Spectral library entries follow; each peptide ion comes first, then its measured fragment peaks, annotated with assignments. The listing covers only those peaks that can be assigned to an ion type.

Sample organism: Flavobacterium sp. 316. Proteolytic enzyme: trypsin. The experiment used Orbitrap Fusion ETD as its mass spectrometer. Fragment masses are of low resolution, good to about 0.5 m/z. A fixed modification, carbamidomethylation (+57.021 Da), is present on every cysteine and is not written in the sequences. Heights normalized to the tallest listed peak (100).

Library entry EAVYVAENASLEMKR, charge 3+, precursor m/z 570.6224
[136.08,100] = imm(Y)
[173.11,46] = a2+
[175.26,16] = y1+
[183.07,16] = b2-H2O+
[201.13,45] = b2+
[300.11,9] = b3+
[417.32,7] = y3-NH3+
[434.38,13] = y3+
[463.30,7] = b4+
[530.43,5] = y9-H2O++
[539.41,7] = y9++
[563.23,22] = y4+
[564.18,4] = y4+ isotope
[574.90,26] = y10++
[763.47,20] = y6+
[834.49,11] = y7+
[948.60,19] = y8+
[1077.63,13] = y9+
[1148.64,19] = y10+
How sure: near certain, 99%

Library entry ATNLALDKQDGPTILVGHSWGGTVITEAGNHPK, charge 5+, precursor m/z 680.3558
[129.17,51] = y1-H2O+
[145.13,44] = a2+
[147.04,18] = y1+
[159.08,28] = imm(W)
[173.14,37] = b2+
[226.14,23] = y2-H2O+
[244.18,62] = y2+
[269.12,35] = b3-H2O+
[287.22,38] = b3+
[372.27,23] = a4+
[381.21,22] = y3+
[383.25,14] = b4-NH3+
[400.33,20] = b4+
[471.33,17] = b5+
[552.34,38] = y5+
[623.35,72] = y6+
[752.36,49] = y7+
[753.43,18] = y7+ isotope
[853.47,100] = y8+
[966.52,30] = y9+
[967.65,17] = y9+ isotope
How sure: near certain, 99%

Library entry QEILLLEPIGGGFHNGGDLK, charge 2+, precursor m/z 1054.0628
[129.17,21] = y1-H2O+
[147.20,13] = y1+
[230.16,26] = a2+
[240.06,40] = b2-H2O+
[243.20,26] = y2-NH3+
[258.09,93] = b2+
[260.28,18] = y2+
[353.26,39] = b3-H2O+
[354.21,49] = b3-NH3+
[371.22,100] = b3+
[372.22,28] = b3+ isotope
[456.29,19] = a4+
[466.35,37] = b4-H2O+
[467.29,51] = b4-NH3+
[484.34,50] = b4+
[569.37,20] = a5+
[579.40,11] = b5-H2O+
[580.37,23] = b5-NH3+
[597.32,27] = b5+
[603.34,23] = y6+
[740.54,21] = y7+
[944.46,13] = y9+
[1041.54,11] = y11-NH3+
[1058.55,31] = y11+
[1059.50,25] = y11+ isotope
[1250.64,12] = y13-H2O+
[1268.62,66] = y13+
[1397.71,13] = y14+
How sure: near certain, 99%

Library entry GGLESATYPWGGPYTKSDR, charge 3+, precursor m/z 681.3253
[136.13,74] = imm(Y)
[159.08,43] = imm(W)
[175.15,30] = y1+
[228.15,29] = b3+
[329.23,11] = a4+
[357.25,10] = b4+
[377.19,19] = y3+
[490.68,12] = y9++
[505.36,9] = y4+
[584.02,27] = y10++
[606.46,12] = y5+
[632.51,100] = y11++
[714.12,22] = y12++
[866.49,18] = y7+
[867.53,11] = y7+ isotope
[923.48,19] = y8+
[924.47,10] = y8+ isotope
[980.49,63] = y9+
[981.49,38] = y9+ isotope
[1166.50,25] = y10+
[1167.52,15] = y10+ isotope
[1263.60,56] = y11+
[1264.57,46] = y11+ isotope
How sure: near certain, 99%

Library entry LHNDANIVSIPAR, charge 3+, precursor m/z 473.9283
[158.12,4] = y1-NH3+
[175.07,22] = y1+
[223.19,4] = a2+
[246.21,3] = y2+
[251.16,20] = b2+
[326.17,27] = y3-NH3+
[343.25,39] = y3+
[365.22,6] = b3+
[438.30,3] = y4-H2O+
[456.34,10] = y4+
[457.32,2] = y4+ isotope
[480.26,9] = b4+
[481.25,3] = b4+ isotope
[528.31,4] = y10++
[543.40,100] = y5+
[544.36,25] = y5+ isotope
[551.28,12] = b5+
[642.47,29] = y6+
[643.49,8] = y6+ isotope
[665.36,50] = b6+
[666.35,16] = b6+ isotope
[778.41,15] = b7+
[779.40,6] = b7+ isotope
How sure: near certain, 99%